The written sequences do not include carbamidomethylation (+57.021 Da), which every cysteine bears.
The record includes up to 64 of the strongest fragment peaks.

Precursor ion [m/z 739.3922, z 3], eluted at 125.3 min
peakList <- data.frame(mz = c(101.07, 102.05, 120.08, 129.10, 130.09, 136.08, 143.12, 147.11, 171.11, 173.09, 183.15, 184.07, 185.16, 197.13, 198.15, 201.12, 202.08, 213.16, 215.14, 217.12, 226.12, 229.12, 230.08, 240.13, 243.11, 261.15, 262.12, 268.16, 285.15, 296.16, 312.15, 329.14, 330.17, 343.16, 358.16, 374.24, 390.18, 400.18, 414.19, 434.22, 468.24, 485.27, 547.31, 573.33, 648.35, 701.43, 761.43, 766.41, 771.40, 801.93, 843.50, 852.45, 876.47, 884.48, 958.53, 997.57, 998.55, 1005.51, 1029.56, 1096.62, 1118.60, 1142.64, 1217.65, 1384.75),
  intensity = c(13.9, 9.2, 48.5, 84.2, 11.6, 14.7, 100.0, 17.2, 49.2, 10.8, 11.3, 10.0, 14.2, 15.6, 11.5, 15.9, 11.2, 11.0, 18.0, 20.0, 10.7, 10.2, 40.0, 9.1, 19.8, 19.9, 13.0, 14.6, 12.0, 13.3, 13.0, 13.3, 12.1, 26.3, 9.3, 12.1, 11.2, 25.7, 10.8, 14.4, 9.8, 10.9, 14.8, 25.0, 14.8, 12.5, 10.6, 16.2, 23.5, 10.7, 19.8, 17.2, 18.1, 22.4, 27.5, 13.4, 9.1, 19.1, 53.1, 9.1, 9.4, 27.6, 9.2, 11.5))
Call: AVNDLTAFNQLADAAKAQLNK
Est. probability: 0.99
PTMs: none
Theoretical neutral mass: 2215.1597 Da
Explained intensity: 70%
Cleavages seen: 16 of 20
From protein: Large ribosomal subunit protein bL20 (rplT, P55873)
Residues: 99-119
Observed mass: 2215.155 Da
Peak annotations:
- 101.07: Imm-Q
- 120.08: Imm-F
- 129.10: y1-H2O
- 130.09: y1-NH3
- 143.12: a2
- 147.11: y1
- 171.11: b2
- 173.09: int(TA)
- 197.13: int(LT-H2O)
- 201.12: int(DL-CO)
- 202.08: int(ND-CO)
- 215.14: int(LT)
- 229.12: int(DL)
- 230.08: int(ND)
- 243.11: int(NQ)
- 261.15: y2
- 262.12: int(FN)
- 285.15: b3
- 312.15: int(DLT-H2O)
- 329.14: int(VND)
- 330.17: int(DLT)
- 343.16: int(NDL)
- 374.24: y3
- 390.18: int(FNQ)
- 400.18: b4
- 485.27: y4-NH3
- 573.33: y5
- 701.43: y6
- 766.41: y14²⁺
- 801.93: y15²⁺
- 843.50: y8
- 852.45: y16²⁺
- 958.53: y9
- 1029.56: y10
- 1142.64: y11
- 1384.75: y13

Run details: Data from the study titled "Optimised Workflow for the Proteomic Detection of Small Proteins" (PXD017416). Material from Bacillus subtilis subsp. subtilis str. 168 was analysed. Conditions of this sample: strain: 168 trp+; material: cells (intracellular proteins); extract: Lys-C digest; method: Q Exactive, HCD. The spectra were recorded with HCD fragmentation.